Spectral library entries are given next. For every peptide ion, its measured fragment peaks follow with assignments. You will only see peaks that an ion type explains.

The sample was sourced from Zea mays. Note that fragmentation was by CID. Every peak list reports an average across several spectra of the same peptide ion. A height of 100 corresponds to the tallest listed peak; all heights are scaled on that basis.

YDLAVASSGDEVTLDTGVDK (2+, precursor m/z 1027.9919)
1493.680 : 43 <y15>; 1422.654 : 27 <y14>; 1335.626 : 42 <y13>; 1308.608 : 18 <b13>; 1248.579 : 50 <y12>; 1207.545 : 16 <b12>
1076.559 : 16 <y10>; 1019.472 : 35 <precursor-NH3 2+>; 947.489 : 21 <y9>; 848.430 : 19 <y8>; 846.378 : 19 <b9-H2O>; 832.396 : 49 <y17 2+>
789.363 : 23 <b8-H2O>; 747.354 : 23 <y15 2+>; 720.345 : 31 <b7>; 634.294 : 96 <y6>; 633.317 : 84 <b6>; 563.275 : 21 <b5 M+1>
562.280 : 100 <b5>; 534.294 : 31 <a5>; 519.267 : 41 <y5>; 502.228 : 26 <y5-NH3>; 463.211 : 49 <b4>; 418.230 : 28 <y4>
300.154 : 16 <internal DLA>
P(correct): 99%

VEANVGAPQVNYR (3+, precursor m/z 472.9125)
904.445 : 9 <y8>; 887.419 : 4 <y8-NH3>; 847.428 : 8 <y7>; 830.415 : 5 <y7-NH3>; 776.395 : 100 <y6>; 759.365 : 31 <y6-NH3>
679.342 : 79 <y5>; 662.320 : 25 <y5-NH3>; 624.294 : 10 <b7-NH3>; 570.284 : 8 <b6>; 553.246 : 7 <b6-NH3>; 551.284 : 75 <y4>
513.259 : 12 <b5>; 452.216 : 11 <y3>; 414.191 : 13 <b4>; 396.178 : 5 <b4-H2O>; 300.148 : 7 <b3>
P(correct): 99%